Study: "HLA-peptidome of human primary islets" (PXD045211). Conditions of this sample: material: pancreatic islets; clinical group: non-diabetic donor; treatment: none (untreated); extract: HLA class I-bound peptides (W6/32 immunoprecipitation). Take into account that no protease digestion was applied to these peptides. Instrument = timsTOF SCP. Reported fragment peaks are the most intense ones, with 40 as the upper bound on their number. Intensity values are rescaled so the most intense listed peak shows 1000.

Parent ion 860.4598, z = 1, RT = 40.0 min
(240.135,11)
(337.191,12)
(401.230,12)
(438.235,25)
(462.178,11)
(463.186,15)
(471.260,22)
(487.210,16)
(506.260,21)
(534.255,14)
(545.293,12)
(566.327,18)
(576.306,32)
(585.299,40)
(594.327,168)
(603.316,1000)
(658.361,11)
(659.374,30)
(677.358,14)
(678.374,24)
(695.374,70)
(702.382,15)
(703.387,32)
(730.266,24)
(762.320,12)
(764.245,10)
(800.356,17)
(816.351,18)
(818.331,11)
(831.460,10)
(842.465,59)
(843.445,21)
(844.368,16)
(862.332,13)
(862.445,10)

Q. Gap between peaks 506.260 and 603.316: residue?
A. Observed 97.056, residue mass 97.053, matched to proline (P).

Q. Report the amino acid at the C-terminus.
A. Phenylalanine [F].

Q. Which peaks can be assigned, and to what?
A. {"240.135": "internal-PAA", "337.191": "b4-H2O", "438.235": "internal-PPAAT", "506.260": "y5", "566.327": "a7", "585.299": "y6-H2O", "594.327": "b7", "603.316": "y6", "677.358": "b8-H2O", "695.374": "b8", "702.382": "y7"}

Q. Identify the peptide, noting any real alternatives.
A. ASVPPAATF
Confidence in the match: 0.99

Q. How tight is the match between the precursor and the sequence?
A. The mass error is +9.9 ppm, as the calculated m/z is 860.4512.

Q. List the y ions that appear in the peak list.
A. y5, y6 and y7.

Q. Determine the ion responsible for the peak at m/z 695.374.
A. Identity of m/z 695.374: b8 - the first 8 residues (ASVPPAAT), charge 1+.

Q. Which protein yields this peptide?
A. ETS-related transcription factor Elf-3 (ELF3, P78545), residues 27 to 35.